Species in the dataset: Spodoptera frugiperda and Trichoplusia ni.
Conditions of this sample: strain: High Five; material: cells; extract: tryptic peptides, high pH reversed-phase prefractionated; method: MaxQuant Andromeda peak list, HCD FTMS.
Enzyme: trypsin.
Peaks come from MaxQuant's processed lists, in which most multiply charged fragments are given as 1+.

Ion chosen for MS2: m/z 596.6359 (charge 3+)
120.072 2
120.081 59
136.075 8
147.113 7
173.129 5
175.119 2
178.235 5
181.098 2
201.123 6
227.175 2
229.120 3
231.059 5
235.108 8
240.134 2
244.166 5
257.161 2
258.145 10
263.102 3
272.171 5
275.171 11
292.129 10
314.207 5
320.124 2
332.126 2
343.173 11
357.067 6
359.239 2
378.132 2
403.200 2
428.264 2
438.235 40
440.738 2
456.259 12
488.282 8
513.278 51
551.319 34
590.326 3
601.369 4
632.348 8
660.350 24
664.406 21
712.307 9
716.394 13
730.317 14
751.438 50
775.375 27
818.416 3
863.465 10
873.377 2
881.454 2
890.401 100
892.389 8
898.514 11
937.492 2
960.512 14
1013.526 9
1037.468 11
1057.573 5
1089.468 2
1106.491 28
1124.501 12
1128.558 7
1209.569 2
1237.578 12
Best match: RGEIGFDDFSLLYQK (99%)
Molecular formula: C82H122N20O25
Mass error: -1.7 ppm
Explained intensity: 81%
Backbone bonds with an ion: 12 of 14
From protein: 1-phosphatidylinositol 4,5-bisphosphate phosphodiesterase gamma (LOC113505041, A0A7E5WSW5)
Residues: 201-215
Order taken from the database: R1-E3
Peak labels: {"immonium F": 120.08, "immonium Y": 136.08, "y1": 147.11, "int. SL-CO": 173.13, "int. SL": 201.12, "int. LL": 227.18, "int. DD": 231.06, "int. FS": 235.11, "y2-H2O": 257.16, "y2-NH3": 258.15, "int. FD": 263.10, "y2": 275.17, "int. YQ": 292.13, "int. SLL": 314.21, "int. GFD": 320.12, "b3": 343.17, "int. FDD": 378.13, "a4": 428.26, "y3": 438.24, "b4": 456.26, "b5": 513.28, "y4": 551.32, "a6": 632.35, "b6": 660.35, "y5": 664.41, "y6": 751.44, "b7": 775.38, "b8-NH3": 873.38, "b8": 890.40, "y7": 898.51, "y8": 1013.53, "b9": 1037.47, "b10-H2O": 1106.49, "b10": 1124.50, "y9": 1128.56, "b11": 1237.58}